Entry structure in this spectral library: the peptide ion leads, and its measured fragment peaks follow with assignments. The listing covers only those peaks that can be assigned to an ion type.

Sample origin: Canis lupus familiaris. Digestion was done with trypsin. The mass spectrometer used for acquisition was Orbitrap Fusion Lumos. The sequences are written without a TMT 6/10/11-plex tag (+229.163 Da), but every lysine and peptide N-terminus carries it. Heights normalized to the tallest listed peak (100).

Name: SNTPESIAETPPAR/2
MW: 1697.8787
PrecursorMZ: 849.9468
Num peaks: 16
175.119 64 y1
230.170 98 cleaved tag
317.203 35 b1
423.235 61 y4-NH3
431.246 40 b2
440.262 100 y4
504.297 45 a3
532.292 59 b3
541.310 63 y5
840.940 35 p-H2O 2+
845.420 54 b6
941.506 29 y9
1158.590 43 b9
1167.602 92 y11
1259.638 25 b10
1382.685 28 y13
Est. probability: 0.99

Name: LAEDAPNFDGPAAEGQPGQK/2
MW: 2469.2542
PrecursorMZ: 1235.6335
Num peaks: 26
230.170 49 cleaved tag
315.259 17 a1
343.254 16 b1
376.276 18 y1
386.295 4 a2
414.292 15 b2
474.199 5 internal PNFD
504.333 6 y2
515.340 6 a3
543.334 14 b3
561.353 5 y3
658.360 82 b4
658.411 100 y4
701.402 8 a5
729.398 39 b5
769.447 5 y5-NH3
843.489 19 y6
940.494 8 b7
972.531 8 y7
1202.589 18 b9
1211.651 5 y10
1227.129 6 p-NH3 2+
1251.657 4 y11-NH3
1268.680 12 y11
1366.689 4 y12-NH3
1427.707 4 b12
Est. probability: 0.99

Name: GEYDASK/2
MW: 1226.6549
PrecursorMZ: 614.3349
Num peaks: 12
136.076 11 imm(Y)
230.169 100 cleaved tag
287.192 12 b1
376.276 27 y1
388.239 16 a2
416.234 24 b2
463.308 20 y2
534.344 50 y3
605.326 16 p-H2O 2+
649.368 20 y4
694.325 67 b4
852.390 11 b6
Est. probability: 0.99

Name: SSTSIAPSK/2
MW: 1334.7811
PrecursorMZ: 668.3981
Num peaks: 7
230.170 100 cleaved tag
317.202 22 b1
376.275 41 y1
477.284 17 a3
560.362 64 y3
592.313 27 b4
705.400 16 b5
Est. probability: 0.98

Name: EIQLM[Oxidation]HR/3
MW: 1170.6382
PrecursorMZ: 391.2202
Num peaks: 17
101.071 6 imm(Q)
110.071 29 imm(H)
156.592 5 y2 2+
158.092 7 y1-NH3
175.119 39 y1
230.170 43 cleaved tag
295.151 8 y2-NH3
312.178 20 y2
331.218 38 a1
359.213 100 b1
395.215 32 y3-CH4SO
444.302 25 a2
459.214 7 y3
472.297 48 b2
508.300 24 y4-CH4SO
572.360 8 a3
600.356 21 b3
Est. probability: 0.98